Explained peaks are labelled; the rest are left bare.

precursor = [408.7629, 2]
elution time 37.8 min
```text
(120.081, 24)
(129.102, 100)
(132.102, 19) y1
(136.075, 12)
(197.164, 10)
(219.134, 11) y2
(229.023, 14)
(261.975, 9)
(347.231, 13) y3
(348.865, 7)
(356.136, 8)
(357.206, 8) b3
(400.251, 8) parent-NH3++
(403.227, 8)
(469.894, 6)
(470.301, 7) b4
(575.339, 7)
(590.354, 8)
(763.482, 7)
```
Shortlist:
- KEVLKSL - 50%
- KLLDKSL - 10%
- KIDIKSI - 10%
The fragments do not clearly separate these candidates.

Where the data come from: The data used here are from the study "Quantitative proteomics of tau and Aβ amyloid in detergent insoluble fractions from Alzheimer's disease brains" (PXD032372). Sample: Homo sapiens. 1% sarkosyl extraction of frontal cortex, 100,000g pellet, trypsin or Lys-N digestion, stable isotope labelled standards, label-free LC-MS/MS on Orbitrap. Recorded for this sample: material: frontal cortex; clinical group: Alzheimer's disease. The sample was digested using Lys-N. The instrument was Orbitrap Eclipse, and the fragmentation method was HCD.